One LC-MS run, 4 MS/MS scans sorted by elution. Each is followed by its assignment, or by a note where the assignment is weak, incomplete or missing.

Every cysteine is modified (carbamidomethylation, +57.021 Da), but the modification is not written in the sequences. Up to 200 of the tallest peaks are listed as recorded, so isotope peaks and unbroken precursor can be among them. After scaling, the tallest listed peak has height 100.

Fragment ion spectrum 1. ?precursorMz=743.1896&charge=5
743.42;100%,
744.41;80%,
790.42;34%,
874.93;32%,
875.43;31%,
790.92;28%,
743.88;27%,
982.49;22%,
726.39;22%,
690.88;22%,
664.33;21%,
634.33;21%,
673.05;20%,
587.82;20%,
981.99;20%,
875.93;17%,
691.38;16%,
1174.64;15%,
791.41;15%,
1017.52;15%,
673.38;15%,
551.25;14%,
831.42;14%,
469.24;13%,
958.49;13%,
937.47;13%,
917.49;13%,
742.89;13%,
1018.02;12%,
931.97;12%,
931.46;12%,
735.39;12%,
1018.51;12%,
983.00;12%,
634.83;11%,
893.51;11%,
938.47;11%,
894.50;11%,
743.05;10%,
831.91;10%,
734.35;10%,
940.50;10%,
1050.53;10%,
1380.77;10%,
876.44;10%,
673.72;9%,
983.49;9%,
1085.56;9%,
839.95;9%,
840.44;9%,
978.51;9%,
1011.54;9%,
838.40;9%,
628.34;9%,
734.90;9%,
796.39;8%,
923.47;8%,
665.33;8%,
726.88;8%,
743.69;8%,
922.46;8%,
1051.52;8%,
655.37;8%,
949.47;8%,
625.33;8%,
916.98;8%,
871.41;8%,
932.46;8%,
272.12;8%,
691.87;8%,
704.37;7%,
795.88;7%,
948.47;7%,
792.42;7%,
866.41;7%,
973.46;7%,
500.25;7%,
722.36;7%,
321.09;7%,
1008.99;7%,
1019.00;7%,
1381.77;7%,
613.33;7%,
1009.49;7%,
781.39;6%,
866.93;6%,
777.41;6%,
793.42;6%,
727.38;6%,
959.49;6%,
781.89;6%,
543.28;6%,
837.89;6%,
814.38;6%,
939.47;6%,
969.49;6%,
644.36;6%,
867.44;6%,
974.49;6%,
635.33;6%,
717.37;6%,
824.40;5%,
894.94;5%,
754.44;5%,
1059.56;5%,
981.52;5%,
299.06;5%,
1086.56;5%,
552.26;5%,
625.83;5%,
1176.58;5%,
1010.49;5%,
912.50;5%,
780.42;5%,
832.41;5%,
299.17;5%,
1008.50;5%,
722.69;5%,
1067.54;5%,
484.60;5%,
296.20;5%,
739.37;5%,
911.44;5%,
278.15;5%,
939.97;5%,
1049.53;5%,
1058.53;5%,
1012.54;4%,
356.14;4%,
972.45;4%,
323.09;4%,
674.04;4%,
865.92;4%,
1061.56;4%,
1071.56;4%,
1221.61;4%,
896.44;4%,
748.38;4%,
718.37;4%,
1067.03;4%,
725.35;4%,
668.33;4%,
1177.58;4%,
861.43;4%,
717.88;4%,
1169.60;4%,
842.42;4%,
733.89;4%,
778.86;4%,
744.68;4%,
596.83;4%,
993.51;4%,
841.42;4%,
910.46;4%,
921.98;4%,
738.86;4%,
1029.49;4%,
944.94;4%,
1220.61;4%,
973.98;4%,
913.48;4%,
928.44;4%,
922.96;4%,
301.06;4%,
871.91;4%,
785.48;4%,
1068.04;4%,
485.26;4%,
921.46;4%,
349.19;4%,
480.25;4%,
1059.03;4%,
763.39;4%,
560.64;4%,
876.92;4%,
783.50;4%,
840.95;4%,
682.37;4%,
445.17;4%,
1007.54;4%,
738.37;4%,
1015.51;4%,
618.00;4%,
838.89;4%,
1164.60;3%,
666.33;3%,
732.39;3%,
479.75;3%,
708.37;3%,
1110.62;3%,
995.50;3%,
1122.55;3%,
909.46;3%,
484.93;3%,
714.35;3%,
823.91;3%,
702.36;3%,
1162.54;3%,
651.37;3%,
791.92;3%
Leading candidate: (ac)-KQSKPVTTPEEIAQVATISANGDKDIGNIISDAMK 65%
Assignments: 278.15 = y2 +MK; 349.19 = y3 +A; 551.25 = y5 +SD; 664.33 = y6 +I; 777.41 = y7 +I; 948.47 = y9 +GN; 1061.56 = y10 +I; 1176.58 = y11 +D; 738.86 = y14(2+) +GDK; 795.88 = y15(2+) +N; 831.42 = y16(2+) +A; 874.93 = y17(2+) +S; 931.46 = y18(2+) +I; 981.99 = y19(2+) +T; 1017.52 = y20(2+) +A; 1067.03 = y21(2+) +V; 299.17 = b2 +(ac)-KQ; 912.50 = b8; 634.33 = b11(2+) +PEE; 690.88 = b12(2+) +I; 726.39 = b13(2+) +A; 484.60 = b13(3+); 790.42 = b14(2+) +Q; 839.95 = b15(2+) +V; 655.37 = b18(3+) +ATI; 865.92 = y17-18(2+); 866.41 = y17-17(2+); 922.46 = y18-18(2+); 1008.50 = y20-18(2+); 1058.53 = y21-17(2+); 1122.55 = y22-17(2+); 894.50 = b8-18; 625.33 = b11-18(2+); 682.37 = b12-17(2+); 717.37 = b13-18(2+); 916.98 = b17-18(2+); 917.49 = b17-17(2+); 356.14 = internal PEE; 668.33 = internal PEEIAQ; 484.93 = b13(3+) iso1; 485.26 = b13(3+) iso2; 552.26 = y5 iso1; 625.83 = b11-18(2+) iso1; 634.83 = b11(2+) iso1; 635.33 = b11(2+) iso2; 691.38 = b12(2+) iso1; 717.88 = b13-18(2+) iso1; 790.92 = b14(2+) iso1; 791.41 = b14(2+) iso2; 791.92 = b14(2+) iso3; 796.39 = y15(2+) iso1; 831.91 = y16(2+) iso1; 832.41 = y16(2+) iso2; 875.43 = y17(2+) iso1; 875.93 = y17(2+) iso2; 876.44 = y17(2+) iso3; 922.96 = y18-18(2+) iso1; 923.47 = y18-18(2+) iso2; 931.97 = y18(2+) iso1; 932.46 = y18(2+) iso2; 949.47 = y9 iso1; 982.49 = y19(2+) iso1; 983.00 = y19(2+) iso2; 983.49 = y19(2+) iso3; 1018.02 = y20(2+) iso1; 1018.51 = y20(2+) iso2; 1059.03 = y21-17(2+) iso1; 1067.54 = y21(2+) iso1; 1068.04 = y21(2+) iso2; 1177.58 = y11 iso1

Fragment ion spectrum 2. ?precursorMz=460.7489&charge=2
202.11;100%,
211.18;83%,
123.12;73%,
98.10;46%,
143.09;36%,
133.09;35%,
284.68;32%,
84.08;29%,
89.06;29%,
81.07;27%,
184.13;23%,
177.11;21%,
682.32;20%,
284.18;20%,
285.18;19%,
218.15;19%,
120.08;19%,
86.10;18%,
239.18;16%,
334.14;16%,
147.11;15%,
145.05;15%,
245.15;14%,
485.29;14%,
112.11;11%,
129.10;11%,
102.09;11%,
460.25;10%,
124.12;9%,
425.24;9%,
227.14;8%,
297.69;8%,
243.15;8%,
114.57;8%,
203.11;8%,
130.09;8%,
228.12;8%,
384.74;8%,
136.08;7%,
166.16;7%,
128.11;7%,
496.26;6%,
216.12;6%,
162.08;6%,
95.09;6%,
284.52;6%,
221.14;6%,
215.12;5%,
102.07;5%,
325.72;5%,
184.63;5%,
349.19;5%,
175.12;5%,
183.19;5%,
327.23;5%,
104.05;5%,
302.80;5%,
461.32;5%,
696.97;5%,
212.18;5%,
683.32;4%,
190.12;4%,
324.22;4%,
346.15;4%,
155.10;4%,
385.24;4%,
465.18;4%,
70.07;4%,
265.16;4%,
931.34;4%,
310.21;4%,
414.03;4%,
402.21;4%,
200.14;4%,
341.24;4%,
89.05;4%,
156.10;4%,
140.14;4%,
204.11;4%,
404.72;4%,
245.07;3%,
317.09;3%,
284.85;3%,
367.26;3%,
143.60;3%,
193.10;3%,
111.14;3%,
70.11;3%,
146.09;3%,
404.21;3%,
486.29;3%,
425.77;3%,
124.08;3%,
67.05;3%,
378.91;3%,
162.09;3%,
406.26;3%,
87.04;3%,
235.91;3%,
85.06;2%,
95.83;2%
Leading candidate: (+26)-LVADFMAK 75%
Assignments: 147.11 = y1 +K; 218.15 = y2 +A; 349.19 = y3 +M; 496.26 = y4 +F; 682.32 = y6 +AD; 239.18 = b2 +(+26)-LV; 310.21 = b3 +A; 425.24 = b4 +D; 129.10 = y1-18; 130.09 = y1-17; 200.14 = y2-18; 112.11 = a1; 211.18 = a2; 334.14 = internal ADF; 465.18 = internal ADFM; 84.08 = imm(K-17); 86.10 = imm(L/I); 104.05 = imm(M); 120.08 = imm(F); 212.18 = a2 iso1; 683.32 = y6 iso1

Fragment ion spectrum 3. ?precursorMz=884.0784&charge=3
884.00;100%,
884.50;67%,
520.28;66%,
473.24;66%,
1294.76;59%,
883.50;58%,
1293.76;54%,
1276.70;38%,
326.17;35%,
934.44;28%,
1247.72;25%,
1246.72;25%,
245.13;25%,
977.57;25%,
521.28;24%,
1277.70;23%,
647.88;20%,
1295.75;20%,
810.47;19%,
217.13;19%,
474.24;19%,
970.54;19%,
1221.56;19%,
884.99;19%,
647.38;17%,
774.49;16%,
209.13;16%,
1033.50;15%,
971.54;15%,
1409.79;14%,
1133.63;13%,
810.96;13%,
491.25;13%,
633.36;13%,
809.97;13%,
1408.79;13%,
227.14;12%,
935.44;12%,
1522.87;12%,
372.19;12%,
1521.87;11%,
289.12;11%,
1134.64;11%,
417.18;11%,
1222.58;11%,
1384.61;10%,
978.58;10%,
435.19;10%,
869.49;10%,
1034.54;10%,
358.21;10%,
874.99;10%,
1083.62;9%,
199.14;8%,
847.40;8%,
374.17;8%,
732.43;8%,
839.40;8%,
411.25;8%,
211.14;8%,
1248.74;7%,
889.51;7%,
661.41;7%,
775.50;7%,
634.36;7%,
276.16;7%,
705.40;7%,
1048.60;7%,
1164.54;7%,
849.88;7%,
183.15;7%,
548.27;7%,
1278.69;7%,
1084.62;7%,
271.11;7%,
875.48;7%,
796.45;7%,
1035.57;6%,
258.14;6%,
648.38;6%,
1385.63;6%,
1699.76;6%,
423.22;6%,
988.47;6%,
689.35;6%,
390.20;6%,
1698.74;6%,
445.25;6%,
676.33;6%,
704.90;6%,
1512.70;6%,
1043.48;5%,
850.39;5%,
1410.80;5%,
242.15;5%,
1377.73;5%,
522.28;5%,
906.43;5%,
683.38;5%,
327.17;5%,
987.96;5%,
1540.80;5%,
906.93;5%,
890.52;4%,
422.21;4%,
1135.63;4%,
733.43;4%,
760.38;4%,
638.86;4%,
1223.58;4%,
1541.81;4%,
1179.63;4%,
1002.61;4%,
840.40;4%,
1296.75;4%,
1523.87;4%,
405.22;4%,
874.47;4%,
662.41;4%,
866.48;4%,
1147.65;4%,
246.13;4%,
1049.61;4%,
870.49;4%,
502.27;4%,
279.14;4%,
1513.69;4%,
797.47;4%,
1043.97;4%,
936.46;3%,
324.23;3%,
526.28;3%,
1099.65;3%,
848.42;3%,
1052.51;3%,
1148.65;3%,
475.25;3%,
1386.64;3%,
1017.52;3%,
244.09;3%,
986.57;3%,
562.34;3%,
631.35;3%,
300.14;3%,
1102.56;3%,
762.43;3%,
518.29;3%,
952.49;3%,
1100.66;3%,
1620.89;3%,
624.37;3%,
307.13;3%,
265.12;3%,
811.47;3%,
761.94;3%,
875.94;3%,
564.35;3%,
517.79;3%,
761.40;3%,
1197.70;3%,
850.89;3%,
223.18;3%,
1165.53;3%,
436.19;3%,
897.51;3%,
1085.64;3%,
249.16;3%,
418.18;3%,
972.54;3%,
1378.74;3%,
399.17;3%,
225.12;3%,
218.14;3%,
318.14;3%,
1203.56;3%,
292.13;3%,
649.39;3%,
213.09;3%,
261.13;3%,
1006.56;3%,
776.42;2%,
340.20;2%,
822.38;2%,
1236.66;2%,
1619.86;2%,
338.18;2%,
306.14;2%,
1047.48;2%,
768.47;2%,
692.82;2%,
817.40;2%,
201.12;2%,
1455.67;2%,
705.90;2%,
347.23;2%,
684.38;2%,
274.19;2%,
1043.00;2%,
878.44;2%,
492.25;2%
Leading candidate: (ac)-YTQLQYIGEGAYGMVSSAYDHVR 85%
Modifications: acetylation on the N-terminus
Elemental formula: C118H172N30O38S
Theoretical neutral mass: 2649.2170 Da
Cleavages seen: 19 of 22
Assignments: 274.19 = y2 +VR; 411.25 = y3 +H; 526.28 = y4 +D; 689.35 = y5 +Y; 760.38 = y6 +A; 847.40 = y7 +S; 934.44 = y8 +S; 1033.50 = y9 +V; 1164.54 = y10 +M; 1221.56 = y11 +G; 1384.61 = y12 +Y; 692.82 = y12(2+); 1455.67 = y13 +A; 1512.70 = y14 +G; 1698.74 = y16 +GE; 849.88 = y16(2+); 906.43 = y17(2+) +I; 987.96 = y18(2+) +Y; 307.13 = b2 +(ac)-YT; 435.19 = b3 +Q; 548.27 = b4 +L; 676.33 = b5 +Q; 839.40 = b6 +Y; 952.49 = b7 +I; 1203.56 = y11-18; 1043.00 = y19-18(2+); 1043.48 = y19-17(2+); 289.12 = b2-18; 417.18 = b3-18; 822.38 = b6-17; 279.14 = a2; 520.28 = a4; 418.18 = b3-18 iso1; 436.19 = b3 iso1; 521.28 = a4 iso1; 522.28 = a4 iso2; 840.40 = b6 iso1; 906.93 = y17(2+) iso1; 935.44 = y8 iso1; 988.47 = y18(2+) iso1; 1043.97 = y19-17(2+) iso1; 1165.53 = y10 iso1; 1222.58 = y11 iso1; 1223.58 = y11 iso2; 1513.69 = y14 iso1; 1699.76 = y16 iso1

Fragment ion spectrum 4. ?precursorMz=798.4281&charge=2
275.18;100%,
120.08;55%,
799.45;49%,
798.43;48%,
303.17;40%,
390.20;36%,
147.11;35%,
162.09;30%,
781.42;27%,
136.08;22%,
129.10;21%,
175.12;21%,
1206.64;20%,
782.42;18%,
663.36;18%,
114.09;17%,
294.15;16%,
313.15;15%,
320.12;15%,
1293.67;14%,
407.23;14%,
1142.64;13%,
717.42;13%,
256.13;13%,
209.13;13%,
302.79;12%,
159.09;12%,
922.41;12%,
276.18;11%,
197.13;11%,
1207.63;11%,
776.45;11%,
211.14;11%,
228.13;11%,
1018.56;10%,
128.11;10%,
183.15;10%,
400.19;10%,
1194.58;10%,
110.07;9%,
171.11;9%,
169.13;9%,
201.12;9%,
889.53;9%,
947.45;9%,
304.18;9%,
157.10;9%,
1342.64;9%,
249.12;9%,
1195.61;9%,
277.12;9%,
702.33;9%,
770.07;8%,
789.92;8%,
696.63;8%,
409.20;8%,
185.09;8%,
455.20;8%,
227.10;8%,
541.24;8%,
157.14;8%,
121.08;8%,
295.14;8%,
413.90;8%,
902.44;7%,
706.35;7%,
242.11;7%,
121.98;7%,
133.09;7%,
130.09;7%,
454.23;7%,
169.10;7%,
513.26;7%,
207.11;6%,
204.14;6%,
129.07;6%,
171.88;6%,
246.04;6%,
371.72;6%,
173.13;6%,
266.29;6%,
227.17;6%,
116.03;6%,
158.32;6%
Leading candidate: (+26)-LYSPSQIGAFVLM(ox)K 90%
Modifications: an acetaldehyde adduct on the N-terminus and oxidation on M13
Theoretical neutral mass: 1594.8429 Da
Cleavages seen: 7 of 13
Assignments: 147.11 = y1 +K; 294.15 = y2 +M(ox); 407.23 = y3 +L; 781.42 = y7; 1206.64 = y11; 1293.67 = y12 +S; 303.17 = b2 +(+26)-LY; 390.20 = b3 +S; 702.33 = b6 +PSQ; 129.10 = y1-18; 130.09 = y1-17; 277.12 = y2-17; 717.42 = y7-64; 1142.64 = y11-64; 275.18 = a2; 789.92 = parent-17(2+); 129.07 = internal GA; 157.10 = internal SP-28; 171.11 = internal IG; 185.09 = internal SP; 295.14 = internal PSQ-18; 313.15 = internal PSQ; 120.08 = imm(F); 136.08 = imm(Y); 121.08 = imm(F) iso1; 276.18 = a2 iso1; 304.18 = b2 iso1; 782.42 = y7 iso1

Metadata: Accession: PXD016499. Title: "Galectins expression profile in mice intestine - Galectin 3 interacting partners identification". The sample under study is from Mus musculus. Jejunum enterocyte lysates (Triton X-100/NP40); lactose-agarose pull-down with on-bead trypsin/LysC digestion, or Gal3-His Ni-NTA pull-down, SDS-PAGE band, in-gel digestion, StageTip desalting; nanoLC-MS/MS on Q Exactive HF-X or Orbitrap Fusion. Recorded for this sample: strain: C57BL/6; material: jejunum enterocytes. The protease here was trypsin. Fragmented using HCD.